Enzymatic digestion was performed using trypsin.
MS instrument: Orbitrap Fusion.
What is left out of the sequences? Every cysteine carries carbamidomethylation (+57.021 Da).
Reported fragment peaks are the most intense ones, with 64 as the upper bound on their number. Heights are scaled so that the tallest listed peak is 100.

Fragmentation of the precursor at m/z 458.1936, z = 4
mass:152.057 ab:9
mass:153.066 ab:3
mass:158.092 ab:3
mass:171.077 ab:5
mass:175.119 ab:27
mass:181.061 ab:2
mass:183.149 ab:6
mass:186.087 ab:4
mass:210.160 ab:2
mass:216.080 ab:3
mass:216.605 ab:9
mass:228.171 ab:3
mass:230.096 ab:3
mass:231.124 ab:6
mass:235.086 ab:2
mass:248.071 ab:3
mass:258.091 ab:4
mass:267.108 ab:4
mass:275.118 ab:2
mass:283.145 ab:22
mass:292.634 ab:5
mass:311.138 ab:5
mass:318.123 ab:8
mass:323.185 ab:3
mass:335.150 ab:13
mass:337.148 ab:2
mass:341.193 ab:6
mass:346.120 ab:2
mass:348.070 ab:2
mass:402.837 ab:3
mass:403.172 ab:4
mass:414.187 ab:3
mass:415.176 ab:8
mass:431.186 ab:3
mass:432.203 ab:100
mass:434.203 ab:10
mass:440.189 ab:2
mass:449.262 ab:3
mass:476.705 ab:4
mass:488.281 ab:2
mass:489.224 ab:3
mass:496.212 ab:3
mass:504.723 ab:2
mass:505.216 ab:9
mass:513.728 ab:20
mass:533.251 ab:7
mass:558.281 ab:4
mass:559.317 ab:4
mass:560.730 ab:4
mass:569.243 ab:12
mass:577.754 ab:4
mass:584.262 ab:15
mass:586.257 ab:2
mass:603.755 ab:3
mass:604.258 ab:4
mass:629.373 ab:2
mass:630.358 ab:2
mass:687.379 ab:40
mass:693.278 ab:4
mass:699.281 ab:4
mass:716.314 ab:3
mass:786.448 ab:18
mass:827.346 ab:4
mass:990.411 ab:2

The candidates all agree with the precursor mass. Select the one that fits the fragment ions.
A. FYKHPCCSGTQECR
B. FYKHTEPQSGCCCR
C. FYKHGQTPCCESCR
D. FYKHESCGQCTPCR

FYKHESCGQCTPCR, listed as D.

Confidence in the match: 99%
Labelled peaks: 158.092 y1-NH3+; 175.119 y1+; 186.087 int(GQ); 216.605 y3++; 230.096 int(PC-CO); 248.071 int(SC); 258.091 int(PC); 267.108 int(HE); 283.145 a2+; 311.138 b2+; 318.123 y2-NH3+; 335.150 y2+; 337.148 b8+++; 346.120 int(CGQ); 415.176 y3-NH3+; 432.203 y3+; 476.705 b7++; 496.212 b8-H2O++; 505.216 b8++; 533.251 y4+; 558.281 b4-H2O+; 560.730 b9-NH3++; 569.243 b9++; 693.278 y5+
Likely also present: KVGAAIAER, charge 2, m/z 457.77; its peaks: 228.171 b2+; 488.281 y4+; 559.317 y5+; 630.358 y6+; 687.379 y7+; 786.448 y8+